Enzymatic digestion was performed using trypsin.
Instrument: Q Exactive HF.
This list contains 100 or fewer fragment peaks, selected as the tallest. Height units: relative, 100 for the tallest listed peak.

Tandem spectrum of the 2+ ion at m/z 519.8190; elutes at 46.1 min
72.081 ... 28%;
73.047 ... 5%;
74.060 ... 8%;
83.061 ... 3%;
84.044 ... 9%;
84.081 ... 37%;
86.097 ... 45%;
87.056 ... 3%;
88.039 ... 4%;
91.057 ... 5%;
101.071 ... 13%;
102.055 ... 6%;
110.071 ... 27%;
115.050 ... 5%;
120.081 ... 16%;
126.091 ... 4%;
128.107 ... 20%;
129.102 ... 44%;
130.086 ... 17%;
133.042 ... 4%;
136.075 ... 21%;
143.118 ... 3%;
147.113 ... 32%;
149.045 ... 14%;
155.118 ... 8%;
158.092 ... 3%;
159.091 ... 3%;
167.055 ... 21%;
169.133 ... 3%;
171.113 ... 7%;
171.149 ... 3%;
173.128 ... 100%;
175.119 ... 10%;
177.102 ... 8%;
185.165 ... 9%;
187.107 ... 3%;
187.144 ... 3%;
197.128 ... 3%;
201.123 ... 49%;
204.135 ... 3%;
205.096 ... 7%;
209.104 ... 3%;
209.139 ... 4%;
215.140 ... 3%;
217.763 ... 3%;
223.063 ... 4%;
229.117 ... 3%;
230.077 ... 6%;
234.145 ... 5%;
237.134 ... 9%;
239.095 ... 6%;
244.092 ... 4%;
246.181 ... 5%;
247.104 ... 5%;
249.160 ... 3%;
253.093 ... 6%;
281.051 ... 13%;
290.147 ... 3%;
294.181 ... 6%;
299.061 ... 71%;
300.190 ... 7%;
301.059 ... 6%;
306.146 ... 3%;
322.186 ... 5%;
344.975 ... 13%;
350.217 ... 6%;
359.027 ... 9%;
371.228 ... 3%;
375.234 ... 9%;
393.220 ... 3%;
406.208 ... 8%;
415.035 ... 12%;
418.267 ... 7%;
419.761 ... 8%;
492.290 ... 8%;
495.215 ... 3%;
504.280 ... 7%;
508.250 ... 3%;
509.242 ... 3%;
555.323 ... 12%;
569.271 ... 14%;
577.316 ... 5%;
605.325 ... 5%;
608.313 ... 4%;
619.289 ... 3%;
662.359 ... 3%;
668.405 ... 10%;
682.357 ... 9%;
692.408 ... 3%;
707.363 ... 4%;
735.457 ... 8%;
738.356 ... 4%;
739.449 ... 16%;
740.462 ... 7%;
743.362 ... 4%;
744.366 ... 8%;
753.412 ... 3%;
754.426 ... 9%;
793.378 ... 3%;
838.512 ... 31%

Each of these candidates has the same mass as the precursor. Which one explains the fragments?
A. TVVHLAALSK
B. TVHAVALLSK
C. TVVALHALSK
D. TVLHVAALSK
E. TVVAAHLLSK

C
b and y ions matched in the spectrum: 9 for A, 6 for B, 12 for C, 7 for D and 10 for E.

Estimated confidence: secure
Explained peaks:
imm(V)	72.08
a1	74.06
imm(K-17)	84.08
imm(L/I)	86.10
imm(H)	110.07
y1-18	129.10
y1-17	130.09
y1	147.11
a2	173.13
b2	201.12
y2	234.15
b3	300.19
int. ALH	322.19
b4	371.23
y4	418.27
y8^2+	419.76
y5	555.32
y6	668.41
b7	692.41
y7	739.45
y8	838.51